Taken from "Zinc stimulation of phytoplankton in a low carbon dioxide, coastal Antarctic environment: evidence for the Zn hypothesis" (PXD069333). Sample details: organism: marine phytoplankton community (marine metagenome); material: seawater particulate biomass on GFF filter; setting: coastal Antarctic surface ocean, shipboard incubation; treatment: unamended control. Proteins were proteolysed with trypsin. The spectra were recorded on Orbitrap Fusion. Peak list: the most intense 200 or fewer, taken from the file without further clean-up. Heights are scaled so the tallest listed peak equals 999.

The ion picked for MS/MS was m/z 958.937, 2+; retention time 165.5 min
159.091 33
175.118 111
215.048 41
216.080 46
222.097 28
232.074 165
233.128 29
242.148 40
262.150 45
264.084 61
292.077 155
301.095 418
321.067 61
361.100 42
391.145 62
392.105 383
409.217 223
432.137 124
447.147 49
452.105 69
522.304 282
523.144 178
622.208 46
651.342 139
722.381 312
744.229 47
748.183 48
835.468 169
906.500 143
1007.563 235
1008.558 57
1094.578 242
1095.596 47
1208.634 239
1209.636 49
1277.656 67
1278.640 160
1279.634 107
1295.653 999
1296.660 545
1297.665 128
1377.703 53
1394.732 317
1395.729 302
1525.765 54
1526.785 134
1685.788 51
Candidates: {"AC(+57.02)C(+57.02)MISNSTAIAEVFSR": 0.90}
Theoretical neutral mass: 1915.8590 Da
Explained intensity: 27%
Cleavages seen: 6 of 16
Annotated peaks: 175.118 y1, 232.074 b2, 262.150 y2, 392.105 b3, 409.217 y3, 452.105 int(C(+57.02)C(+57.02)M), 523.144 b4, 1377.703 y13-NH3, 1394.732 y13, 1395.729 y13 M+1, 1525.765 y14, 1685.788 y15